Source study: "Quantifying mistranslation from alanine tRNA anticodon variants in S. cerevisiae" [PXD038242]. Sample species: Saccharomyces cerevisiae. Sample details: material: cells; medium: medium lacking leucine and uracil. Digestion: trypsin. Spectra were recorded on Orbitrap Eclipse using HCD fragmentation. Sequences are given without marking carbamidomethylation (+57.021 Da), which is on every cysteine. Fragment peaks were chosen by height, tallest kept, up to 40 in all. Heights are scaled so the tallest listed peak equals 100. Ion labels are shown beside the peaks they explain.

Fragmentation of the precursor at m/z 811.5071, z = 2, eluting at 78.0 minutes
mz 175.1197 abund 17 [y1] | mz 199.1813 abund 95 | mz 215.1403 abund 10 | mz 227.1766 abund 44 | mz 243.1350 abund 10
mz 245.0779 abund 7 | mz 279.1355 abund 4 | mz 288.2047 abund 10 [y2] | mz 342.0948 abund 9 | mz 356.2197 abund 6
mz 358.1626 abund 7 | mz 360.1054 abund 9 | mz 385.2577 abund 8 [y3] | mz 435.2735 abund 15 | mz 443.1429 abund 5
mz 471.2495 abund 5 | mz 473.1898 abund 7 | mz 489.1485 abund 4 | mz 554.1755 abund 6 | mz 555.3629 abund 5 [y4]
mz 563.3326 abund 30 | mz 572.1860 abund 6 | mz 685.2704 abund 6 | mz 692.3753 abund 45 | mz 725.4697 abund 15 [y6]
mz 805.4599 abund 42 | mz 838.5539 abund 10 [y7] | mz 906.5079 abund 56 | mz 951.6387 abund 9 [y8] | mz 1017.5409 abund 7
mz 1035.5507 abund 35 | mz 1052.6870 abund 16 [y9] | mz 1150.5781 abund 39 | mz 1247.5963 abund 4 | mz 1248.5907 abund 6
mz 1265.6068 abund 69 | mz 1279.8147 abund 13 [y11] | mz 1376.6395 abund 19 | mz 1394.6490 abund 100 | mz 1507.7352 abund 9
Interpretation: VSGVGK(ac)TLLGLK(ac)PLR
Match probability: 40%